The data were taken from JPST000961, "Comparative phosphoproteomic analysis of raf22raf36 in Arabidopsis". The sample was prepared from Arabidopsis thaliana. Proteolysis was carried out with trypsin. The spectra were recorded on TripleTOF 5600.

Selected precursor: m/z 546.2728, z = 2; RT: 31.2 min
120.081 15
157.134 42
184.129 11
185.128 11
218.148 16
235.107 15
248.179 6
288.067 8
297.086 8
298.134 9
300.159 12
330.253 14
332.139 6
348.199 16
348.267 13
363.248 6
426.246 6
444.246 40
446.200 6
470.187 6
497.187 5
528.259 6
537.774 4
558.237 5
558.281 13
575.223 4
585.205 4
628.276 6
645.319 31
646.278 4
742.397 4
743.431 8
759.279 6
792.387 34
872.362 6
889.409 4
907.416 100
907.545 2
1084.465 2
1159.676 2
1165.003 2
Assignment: AIDFSNPEAK - confident
Chemical formula: C48H74N12O17
Bonds covered: 6 of 9
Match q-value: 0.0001
Assigned peaks: {"y8": 907.42, "a2": 157.13, "y4": 444.25, "y7": 792.39, "y6": 645.32, "y2": 218.15, "immonium F": 120.08, "internal-FS": 235.11, "y5": 558.28, "b3": 300.16, "b2": 185.13, "internal-FSNP": 446.20, "y8-H2O": 889.41}